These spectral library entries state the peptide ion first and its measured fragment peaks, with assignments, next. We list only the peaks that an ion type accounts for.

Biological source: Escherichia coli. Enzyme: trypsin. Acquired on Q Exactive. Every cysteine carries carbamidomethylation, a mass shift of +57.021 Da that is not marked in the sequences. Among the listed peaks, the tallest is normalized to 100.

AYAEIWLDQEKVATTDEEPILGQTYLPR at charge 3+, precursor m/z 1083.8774
1732.872(10) "y15"
1631.829(10) "y14"
1446.720(13) "b12"
1415.756(13) "y12"
1286.705(12) "y11"
1157.668(100) "y10"
947.531(58) "y8"
834.447(81) "y7"
777.426(12) "y6"
734.351(11) "b6"
579.336(17) "y10^2+"
548.272(18) "b5"
520.278(10) "a5"
435.187(30) "b4"
407.193(13) "a4"
385.255(24) "y3"
364.150(10) "int YAE"
324.228(7) "int PIL"
314.171(12) "int AEI"
306.144(28) "b3"
300.170(11) "int IW"
272.171(44) "y2"
255.145(8) "y2-17"
243.133(8) "int EI"
235.107(27) "b2"
211.144(18) "int PI"
207.113(21) "a2"
201.087(15) "int AE"
183.149(25) "int PI-28"
175.119(11) "y1"
136.076(12) "Y immonium"
Assignment confidence: very high